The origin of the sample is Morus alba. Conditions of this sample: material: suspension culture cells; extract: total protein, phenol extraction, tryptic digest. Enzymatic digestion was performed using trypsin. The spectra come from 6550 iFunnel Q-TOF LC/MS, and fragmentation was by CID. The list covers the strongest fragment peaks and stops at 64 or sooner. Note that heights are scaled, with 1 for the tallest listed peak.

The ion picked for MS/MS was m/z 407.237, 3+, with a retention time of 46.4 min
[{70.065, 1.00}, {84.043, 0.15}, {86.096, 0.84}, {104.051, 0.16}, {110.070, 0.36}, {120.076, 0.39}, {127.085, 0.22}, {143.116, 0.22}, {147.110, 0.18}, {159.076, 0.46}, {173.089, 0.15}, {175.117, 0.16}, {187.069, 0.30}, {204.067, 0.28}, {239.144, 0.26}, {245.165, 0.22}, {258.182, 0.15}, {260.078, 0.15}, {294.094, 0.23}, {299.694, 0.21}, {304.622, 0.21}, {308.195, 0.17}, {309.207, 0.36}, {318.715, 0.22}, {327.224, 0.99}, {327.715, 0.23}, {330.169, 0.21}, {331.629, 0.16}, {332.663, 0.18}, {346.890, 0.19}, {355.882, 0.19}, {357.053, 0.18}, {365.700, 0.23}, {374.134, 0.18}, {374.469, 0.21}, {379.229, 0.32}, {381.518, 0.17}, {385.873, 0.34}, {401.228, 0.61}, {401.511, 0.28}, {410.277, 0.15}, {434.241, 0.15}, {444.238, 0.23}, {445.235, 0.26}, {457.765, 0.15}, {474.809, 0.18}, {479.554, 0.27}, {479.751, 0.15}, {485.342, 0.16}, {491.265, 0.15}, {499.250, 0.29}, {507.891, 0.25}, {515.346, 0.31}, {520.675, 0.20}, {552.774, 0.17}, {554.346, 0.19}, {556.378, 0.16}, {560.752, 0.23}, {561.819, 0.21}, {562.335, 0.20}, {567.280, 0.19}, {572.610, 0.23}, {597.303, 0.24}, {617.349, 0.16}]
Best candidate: unidentified